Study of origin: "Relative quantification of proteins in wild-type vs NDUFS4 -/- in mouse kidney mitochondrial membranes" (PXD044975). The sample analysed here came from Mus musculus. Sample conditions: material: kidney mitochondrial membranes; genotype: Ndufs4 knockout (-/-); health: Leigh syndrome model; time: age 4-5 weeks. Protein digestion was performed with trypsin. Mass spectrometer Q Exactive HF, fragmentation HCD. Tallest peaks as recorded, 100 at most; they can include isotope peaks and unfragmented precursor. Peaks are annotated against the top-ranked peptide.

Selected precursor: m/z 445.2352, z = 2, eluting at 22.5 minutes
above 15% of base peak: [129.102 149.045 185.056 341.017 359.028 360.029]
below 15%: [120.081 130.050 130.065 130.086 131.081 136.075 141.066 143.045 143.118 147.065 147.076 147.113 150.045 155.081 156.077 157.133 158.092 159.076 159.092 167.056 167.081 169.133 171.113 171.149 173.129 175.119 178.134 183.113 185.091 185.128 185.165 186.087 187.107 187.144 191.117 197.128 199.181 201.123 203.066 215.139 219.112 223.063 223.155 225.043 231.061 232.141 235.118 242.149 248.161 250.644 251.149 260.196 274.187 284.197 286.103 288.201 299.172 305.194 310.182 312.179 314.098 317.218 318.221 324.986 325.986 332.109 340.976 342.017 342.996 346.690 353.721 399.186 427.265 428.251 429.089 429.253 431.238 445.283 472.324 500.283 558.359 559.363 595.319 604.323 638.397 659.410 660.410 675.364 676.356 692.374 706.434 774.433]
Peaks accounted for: 147.113: y1 | 260.196: y2 | 317.218: y3 | 558.359: y5 | 659.410: y6 | 774.433: y7 | 231.061: b2 | 332.109: b3 | 129.102: y1-H2O | 130.086: y1-NH3 | 427.265: y4-H2O | 428.251: y4-NH3 | 314.098: b3-H2O | 203.066: a2 | 318.221: y3 isotope | 429.253: y4-NH3 isotope | 559.363: y5 isotope | 660.410: y6 isotope
What it could be: {"DDTLQGLK": "firm, 99%"}
Molecular formula: C37H64N10O15
Mass error: +0.7 ppm
Explained intensity: 21%
Bonds covered: 6 of 7
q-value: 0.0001
Source protein: Very long-chain specific acyl-CoA dehydrogenase, mitochondrial (Acadvl, P50544)
Location: 131-138
Termini: one end was not made by the enzyme